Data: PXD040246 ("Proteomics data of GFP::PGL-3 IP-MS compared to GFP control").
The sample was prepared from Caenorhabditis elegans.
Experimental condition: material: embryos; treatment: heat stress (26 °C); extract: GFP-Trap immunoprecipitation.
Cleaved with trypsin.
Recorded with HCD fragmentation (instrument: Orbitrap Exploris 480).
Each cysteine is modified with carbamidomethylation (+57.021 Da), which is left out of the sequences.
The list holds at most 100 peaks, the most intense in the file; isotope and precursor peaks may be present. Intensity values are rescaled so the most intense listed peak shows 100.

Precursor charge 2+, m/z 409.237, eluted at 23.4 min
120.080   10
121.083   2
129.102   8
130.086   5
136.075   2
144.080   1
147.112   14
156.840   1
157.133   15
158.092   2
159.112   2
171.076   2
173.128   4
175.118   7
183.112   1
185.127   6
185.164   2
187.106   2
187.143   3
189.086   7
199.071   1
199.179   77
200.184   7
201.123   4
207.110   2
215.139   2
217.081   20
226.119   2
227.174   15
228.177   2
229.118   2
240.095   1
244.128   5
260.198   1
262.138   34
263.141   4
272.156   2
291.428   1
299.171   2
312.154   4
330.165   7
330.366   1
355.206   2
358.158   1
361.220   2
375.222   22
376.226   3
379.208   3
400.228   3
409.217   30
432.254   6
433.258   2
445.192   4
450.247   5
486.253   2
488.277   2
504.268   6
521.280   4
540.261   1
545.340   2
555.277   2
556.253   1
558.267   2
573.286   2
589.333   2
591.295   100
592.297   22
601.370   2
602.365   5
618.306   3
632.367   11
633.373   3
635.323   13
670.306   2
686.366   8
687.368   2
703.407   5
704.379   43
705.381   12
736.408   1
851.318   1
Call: LLSEIDK
Match confidence: 0.95
Elemental formula: C36H64N8O13
Calculated monoisotopic mass: 816.4593 Da
Matched intensity: 71%
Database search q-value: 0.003
Stretches of unproven order: none
Ion assignments:
129.102  y1-H2O
130.086  y1-NH3
147.112  y1
173.128  int. LS-CO
183.112  int. LS-H2O
189.086  int. SE-CO
199.071  int. SE-H2O
199.179  a2
200.184  a2 iso1
201.123  int. LS
217.081  int. SE
227.174  b2
228.177  b2 iso1
229.118  int. ID
244.128  y2-H2O
262.138  y2
263.141  y2 iso1
312.154  int. LSE-H2O
330.165  int. LSE
358.158  int. EID
375.222  y3
376.226  y3 iso1
400.228  prec-H2O++
445.192  int. SEID
486.253  y4-H2O
504.268  y4
573.286  y5-H2O
591.295  y5
592.297  y5 iso1
686.366  y6-H2O
687.368  y6-H2O iso1
704.379  y6
705.381  y6 iso1